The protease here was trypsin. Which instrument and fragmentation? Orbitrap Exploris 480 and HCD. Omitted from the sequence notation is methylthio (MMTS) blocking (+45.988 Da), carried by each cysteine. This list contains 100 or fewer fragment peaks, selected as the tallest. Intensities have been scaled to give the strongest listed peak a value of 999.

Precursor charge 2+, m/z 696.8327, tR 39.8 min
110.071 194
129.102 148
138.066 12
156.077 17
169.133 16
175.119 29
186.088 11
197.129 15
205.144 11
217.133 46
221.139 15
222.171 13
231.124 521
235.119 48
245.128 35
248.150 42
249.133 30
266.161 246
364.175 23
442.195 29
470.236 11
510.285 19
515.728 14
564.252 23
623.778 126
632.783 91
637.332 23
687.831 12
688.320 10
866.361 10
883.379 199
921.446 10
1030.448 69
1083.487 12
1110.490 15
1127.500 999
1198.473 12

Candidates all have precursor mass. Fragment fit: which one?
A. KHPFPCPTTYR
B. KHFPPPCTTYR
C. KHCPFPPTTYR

KHPFPCPTTYR, candidate A. Count the b and y ions that match: 11 for A, 8 for B and 6 for C.

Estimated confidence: secure
Assignments:
mz,ion
175.119,y(1)
637.332,y(5)
883.379,y(7)
442.195,y(7)++
1030.448,y(8)
515.728,y(8)++
1127.500,y(9)
564.252,y(9)++
632.783,y(10)++
266.161,b(2)
510.285,b(4)
866.361,y(7)-NH3
623.778,y(10)-H2O++
248.150,b(2)-H2O
249.133,b(2)-NH3
687.831,parent-H2O++
688.320,parent-NH3++
217.133,PF-CO internal
235.119,HP internal
245.128,PF internal
110.071,imm(H)